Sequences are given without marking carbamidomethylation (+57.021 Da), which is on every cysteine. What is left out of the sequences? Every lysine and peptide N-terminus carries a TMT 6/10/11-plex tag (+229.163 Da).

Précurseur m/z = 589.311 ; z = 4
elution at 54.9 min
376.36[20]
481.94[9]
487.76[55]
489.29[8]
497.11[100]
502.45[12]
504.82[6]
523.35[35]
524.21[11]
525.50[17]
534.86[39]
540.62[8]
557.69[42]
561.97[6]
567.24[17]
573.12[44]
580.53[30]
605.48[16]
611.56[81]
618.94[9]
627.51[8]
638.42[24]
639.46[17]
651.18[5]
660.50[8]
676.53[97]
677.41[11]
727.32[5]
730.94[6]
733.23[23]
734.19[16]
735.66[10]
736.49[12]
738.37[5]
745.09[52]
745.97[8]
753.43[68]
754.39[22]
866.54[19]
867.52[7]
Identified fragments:
- 376.36: y1
- 523.35: y2
- 638.42: y3
- 753.43: y4
- 866.54: y5
- 502.45: y6^2
- 738.37: y10^2
- 504.82: b4^2
- 561.97: b5^2
- 618.94: b6^2
- 676.53: b7^2
- 745.09: b8^2
- 497.11: b8^3
- 534.86: b9^3
- 573.12: b10^3
- 611.56: b11^3
- 524.21: y2+i
- 754.39: y4+i
- 867.52: y5+i
Likeliest peptide: YKEENNDHLDDFK
Confidence: 99%
Modified residues: only the fixed ones
Monoisotopic mass: 2353.2159 Da
Bonds covered: 10 of 12
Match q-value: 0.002
Protein: Ubiquitin carboxyl-terminal hydrolase 8 (USP8, P40818)
Residues: 893-905
Protein's organism: Homo sapiens

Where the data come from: Sample species: Homo sapiens. Sample details: fraction: 18. The peptides result from digestion with trypsin. Instrument: Orbitrap Fusion Lumos (fragmentation by CID). Fragment tolerance: 0.5 m/z.